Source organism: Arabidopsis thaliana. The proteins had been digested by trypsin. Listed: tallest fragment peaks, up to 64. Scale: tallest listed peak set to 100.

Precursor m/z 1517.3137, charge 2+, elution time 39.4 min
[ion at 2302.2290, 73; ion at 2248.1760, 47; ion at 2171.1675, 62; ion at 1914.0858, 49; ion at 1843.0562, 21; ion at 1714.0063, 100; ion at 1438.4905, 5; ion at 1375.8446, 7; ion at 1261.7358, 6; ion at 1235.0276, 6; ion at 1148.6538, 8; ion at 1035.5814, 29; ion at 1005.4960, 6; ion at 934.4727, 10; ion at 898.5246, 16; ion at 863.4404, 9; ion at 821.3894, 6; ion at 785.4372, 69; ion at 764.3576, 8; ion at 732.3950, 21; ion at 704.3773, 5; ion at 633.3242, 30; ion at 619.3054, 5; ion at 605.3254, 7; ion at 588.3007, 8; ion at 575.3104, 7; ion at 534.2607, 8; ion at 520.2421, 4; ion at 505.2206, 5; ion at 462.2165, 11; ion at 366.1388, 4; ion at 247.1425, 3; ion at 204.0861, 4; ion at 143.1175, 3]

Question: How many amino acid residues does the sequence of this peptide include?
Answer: The peptide has 28 residues.

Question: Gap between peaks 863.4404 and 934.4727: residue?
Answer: The interval measures 71.0323 and matches alanine (A), residue mass 71.0371.

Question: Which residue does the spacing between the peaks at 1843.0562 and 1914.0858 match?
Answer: The interval measures 71.0296 and matches alanine (A), residue mass 71.0371.

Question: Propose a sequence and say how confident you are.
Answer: GISEFVVMAADAEPLEILLHLPLLAEDK (99%)

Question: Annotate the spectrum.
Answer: y4 at 462.22 | y5 at 575.31 | y7 at 785.44 | y8 at 898.52 | y9 at 1035.58 | y10 at 1148.65 | y11 at 1261.74 | y15 at 1714.01 | y16 at 1843.06 | y17 at 1914.09 | y20 at 2171.17 | y21 at 2302.23 | b5 at 534.26 | b6 at 633.32 | b7 at 732.40 | b8 at 863.44 | b9 at 934.47 | b10 at 1005.50 | a2 at 143.12 | a6 at 605.33 | internal FV at 247.14

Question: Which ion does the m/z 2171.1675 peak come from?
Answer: At m/z 2171.1675 the ion is y20, which denotes the last 20 residues (AADAEPLEILLHLPLLAEDK), charge 1+.

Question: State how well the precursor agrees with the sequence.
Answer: Theoretical m/z = 1517.3145, thus error = -0.5 ppm.

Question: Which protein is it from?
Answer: Ribosomal protein L7Ae/L30e/S12e/Gadd45 family protein (At5g20160, F4K455), residues 81 to 108; number of other genes with the same peptide: 3.